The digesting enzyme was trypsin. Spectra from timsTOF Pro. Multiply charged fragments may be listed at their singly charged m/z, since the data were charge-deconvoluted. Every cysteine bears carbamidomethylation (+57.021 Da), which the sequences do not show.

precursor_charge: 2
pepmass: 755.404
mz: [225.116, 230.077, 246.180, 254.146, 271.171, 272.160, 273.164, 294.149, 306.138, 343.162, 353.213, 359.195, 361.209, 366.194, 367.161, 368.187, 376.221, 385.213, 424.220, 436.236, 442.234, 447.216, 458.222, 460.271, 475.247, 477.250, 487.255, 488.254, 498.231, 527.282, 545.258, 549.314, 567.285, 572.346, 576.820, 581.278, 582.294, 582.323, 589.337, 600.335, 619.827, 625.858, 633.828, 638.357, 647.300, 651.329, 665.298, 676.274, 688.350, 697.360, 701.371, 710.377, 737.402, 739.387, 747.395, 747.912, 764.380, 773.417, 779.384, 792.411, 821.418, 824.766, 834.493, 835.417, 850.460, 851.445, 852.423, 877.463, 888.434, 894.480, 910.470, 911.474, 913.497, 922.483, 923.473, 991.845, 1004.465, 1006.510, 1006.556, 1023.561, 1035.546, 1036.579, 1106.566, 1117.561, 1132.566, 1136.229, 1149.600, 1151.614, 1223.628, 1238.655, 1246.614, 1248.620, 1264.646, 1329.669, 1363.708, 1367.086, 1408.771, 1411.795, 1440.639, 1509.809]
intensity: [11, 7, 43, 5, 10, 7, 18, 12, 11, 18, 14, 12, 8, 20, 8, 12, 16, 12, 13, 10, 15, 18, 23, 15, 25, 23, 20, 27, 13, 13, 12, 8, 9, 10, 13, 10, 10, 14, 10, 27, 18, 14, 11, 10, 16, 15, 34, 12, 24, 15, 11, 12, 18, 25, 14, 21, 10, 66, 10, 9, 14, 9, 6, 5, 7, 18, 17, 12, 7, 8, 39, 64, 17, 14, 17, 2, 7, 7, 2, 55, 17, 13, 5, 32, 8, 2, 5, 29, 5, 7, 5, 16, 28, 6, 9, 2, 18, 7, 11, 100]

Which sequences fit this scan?
TGLSQLHNALNDVK (99%)

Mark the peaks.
{"246.180": "y(2)", "254.146": "b(3)-H2O", "272.160": "b(3)", "343.162": "int. LND", "359.195": "b(4)", "361.209": "y(3)", "442.234": "int. LNDV", "458.222": "y(4)-NH3", "475.247": "y(4)", "487.255": "b(5)", "572.346": "a(6)", "582.323": "b(6)-H2O", "600.335": "b(6)", "619.827": "y(11)(2+)", "737.402": "b(7)", "773.417": "y(7)", "851.445": "b(8)", "894.480": "a(9)", "910.470": "y(8)", "922.483": "b(9)", "1023.561": "y(9)", "1035.546": "b(10)", "1132.566": "b(11)-NH3", "1149.600": "b(11)", "1151.614": "y(10)", "1238.655": "y(11)", "1246.614": "b(12)-H2O", "1264.646": "b(12)", "1363.708": "b(13)", "1408.771": "y(13)", "1509.809": "parent"}

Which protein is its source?
Exocyst complex component 3 (EXOC3, O60645), residues 60 to 73.

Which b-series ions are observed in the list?
b3, b4, b5, b6, b7, b8, b9, b10, b11, b12 and b13.

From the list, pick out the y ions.
y2, y3, y4, y7, y8, y9, y10, y11 and y13.